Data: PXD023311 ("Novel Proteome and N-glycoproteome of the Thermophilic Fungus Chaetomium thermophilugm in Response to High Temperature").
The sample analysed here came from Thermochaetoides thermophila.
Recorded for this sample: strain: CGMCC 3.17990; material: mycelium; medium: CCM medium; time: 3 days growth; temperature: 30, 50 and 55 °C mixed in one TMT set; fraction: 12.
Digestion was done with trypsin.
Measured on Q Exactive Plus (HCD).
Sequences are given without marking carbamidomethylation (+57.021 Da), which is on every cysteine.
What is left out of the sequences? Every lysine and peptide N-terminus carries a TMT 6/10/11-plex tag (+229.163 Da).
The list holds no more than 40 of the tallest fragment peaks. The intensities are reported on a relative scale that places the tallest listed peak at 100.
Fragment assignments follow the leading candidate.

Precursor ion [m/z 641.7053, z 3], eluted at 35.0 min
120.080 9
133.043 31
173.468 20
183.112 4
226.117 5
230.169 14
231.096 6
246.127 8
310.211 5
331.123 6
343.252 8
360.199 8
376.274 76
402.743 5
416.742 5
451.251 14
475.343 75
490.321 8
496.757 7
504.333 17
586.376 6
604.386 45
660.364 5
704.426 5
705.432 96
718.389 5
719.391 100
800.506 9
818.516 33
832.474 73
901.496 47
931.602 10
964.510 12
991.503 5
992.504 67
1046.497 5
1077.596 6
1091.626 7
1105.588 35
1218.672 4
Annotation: y_1 +K = 376.274 | y_2 +V = 475.343 | y_3 +E = 604.386 | y_4 +T = 705.432 | y_5 +L = 818.516 | y_6 +L = 931.602 | y_7 +C = 1091.626 | b_1 +I = 343.252 | b_2 +F = 490.321 | b_4 +ND = 719.391 | b_5 +I = 832.474 | b_6 +C = 992.504 | b_7 +L = 1105.588 | b_8 +L = 1218.672 | y_3-H2O = 586.376 | y_5-H2O = 800.506 | a_6 = 964.510 | a_7 = 1077.596 | int. TE = 231.096 | immonium F = 120.080 | immonium C(cam) = 133.043 | cleaved tag = 230.169
Assignment: IFNDICLLTEVK
Certainty: 99%
Mass error: -0.6 ppm
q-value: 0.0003
Protein: Endosomal peripheral membrane protein (CTHT_0041720, G0SAB9)
Residues: 198-209
Protein's organism: Chaetomium thermophilum
Observed mass: 1922.094 Da